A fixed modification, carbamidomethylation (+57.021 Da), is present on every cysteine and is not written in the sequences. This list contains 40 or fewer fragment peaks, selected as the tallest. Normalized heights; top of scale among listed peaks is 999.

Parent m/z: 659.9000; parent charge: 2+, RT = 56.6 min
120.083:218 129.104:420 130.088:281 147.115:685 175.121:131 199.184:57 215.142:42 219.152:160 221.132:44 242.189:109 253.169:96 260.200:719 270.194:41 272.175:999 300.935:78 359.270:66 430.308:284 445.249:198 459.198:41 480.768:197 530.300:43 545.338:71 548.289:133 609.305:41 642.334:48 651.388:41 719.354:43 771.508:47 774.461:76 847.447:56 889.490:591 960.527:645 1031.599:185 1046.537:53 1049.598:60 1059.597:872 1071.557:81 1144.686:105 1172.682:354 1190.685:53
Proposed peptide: IRYDIIDAVLK
ID confidence: 99%
Molecular formula: C61H103N15O17
Calculated mass: 1317.7656 Da
Precursor mass error: +15.0 ppm
Source protein: Glycine--tRNA ligase beta subunit (glyS, A0AAW9K0B3)
Taxon: Carnobacterium maltaromaticum
Observed mass: 1317.785 Da
Residues the ladder does not order: I1-R2, Y3-D4
Assignments:
120.083 218 unassigned
129.104 420 y1-H2O
130.088 281 y1-NH3
147.115 685 y1
175.121 131 unassigned
199.184 57 unassigned
215.142 42 unassigned
219.152 160 unassigned
221.132 44 unassigned
242.189 109 y2-H2O
253.169 96 b2-NH3
260.200 719 y2
270.194 41 b2
272.175 999 unassigned
300.935 78 unassigned
359.270 66 y3
430.308 284 y4
445.249 198 b7++
459.198 41 unassigned
480.768 197 b8++
530.300 43 b9++
545.338 71 y5
548.289 133 b4
609.305 41 unassigned
642.334 48 unassigned
651.388 41 p-NH3++
719.354 43 unassigned
771.508 47 y7
774.461 76 b6
847.447 56 unassigned
889.490 591 b7
960.527 645 b8
1031.599 185 y9-H2O
1046.537 53 unassigned
1049.598 60 y9
1059.597 872 b9
1071.557 81 unassigned
1144.686 105 a10
1172.682 354 b10
1190.685 53 unassigned

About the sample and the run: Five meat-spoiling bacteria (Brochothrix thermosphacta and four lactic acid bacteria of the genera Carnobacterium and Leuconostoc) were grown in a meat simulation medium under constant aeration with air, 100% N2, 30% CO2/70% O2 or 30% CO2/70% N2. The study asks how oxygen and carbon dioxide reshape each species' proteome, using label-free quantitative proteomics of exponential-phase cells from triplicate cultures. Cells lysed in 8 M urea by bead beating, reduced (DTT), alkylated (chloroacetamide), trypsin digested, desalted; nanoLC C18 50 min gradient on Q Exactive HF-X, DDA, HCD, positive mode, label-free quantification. Conditions of this sample: material: bacterial cells; medium: meat simulation medium; time: exponential growth phase. Protein cleavage by trypsin. Precursors were fragmented using HCD; instrument: Q Exactive HF-X.